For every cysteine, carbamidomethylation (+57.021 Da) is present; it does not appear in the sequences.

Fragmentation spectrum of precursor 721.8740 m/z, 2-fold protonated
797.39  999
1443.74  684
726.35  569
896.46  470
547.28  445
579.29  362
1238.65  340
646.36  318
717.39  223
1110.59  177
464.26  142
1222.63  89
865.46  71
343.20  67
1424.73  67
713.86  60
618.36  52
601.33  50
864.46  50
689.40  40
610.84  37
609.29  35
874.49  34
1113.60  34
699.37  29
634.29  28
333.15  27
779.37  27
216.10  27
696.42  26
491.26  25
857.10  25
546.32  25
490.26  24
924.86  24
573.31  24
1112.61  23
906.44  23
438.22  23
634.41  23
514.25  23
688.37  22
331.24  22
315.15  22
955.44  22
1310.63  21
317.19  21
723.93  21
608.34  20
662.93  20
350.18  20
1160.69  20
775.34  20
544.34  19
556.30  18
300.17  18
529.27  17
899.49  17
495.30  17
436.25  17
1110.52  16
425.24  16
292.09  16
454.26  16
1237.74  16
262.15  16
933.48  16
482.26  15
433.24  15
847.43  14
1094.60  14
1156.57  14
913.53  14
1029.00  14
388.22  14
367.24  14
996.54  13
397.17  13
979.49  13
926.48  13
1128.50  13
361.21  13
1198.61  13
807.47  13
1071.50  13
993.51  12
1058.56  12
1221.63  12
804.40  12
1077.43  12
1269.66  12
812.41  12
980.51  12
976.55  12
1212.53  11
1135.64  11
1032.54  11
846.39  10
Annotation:
y(3) +AAR	317.19
y(4) +F	464.26
y(5) +D	579.29
y(6) +F	726.35
y(7) +A	797.39
y(8) +V	896.46
y(9) +K(+86.04)	1110.59
y(10) +Q	1238.65
b(3) +GFQ	333.15
b(4) +K(+86.04)	547.28
b(5) +V	646.36
b(6) +A	717.39
b(7) +F	864.46
b(8) +D	979.49
y(7)-H2O	779.37
y(10)-NH3	1221.63
b(3)-H2O	315.15
b(4)-H2O	529.27
b(6)-H2O	699.37
b(7)-NH3	847.43
a(5)	618.36
a(6)	689.40
int. QK(+86.04)	343.20
int. FQK(+86.04)	490.26
Ranked matches:
1. GFQK(+86.04)VAFDFAAR [90%]
Monoisotopic mass: 1441.7354 Da | Intensity explained: 66% | Cleavages seen: 8 of 11 | Organism: Mus musculus | Precursor neutral mass: 1441.733 Da

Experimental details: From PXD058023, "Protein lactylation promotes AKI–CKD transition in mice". Sample origin: Mus musculus. The enzyme used for digestion was trypsin. Spectrometer: timsTOF Pro. Fragment peaks have been charge-reduced to 1+ wherever their charge could be determined.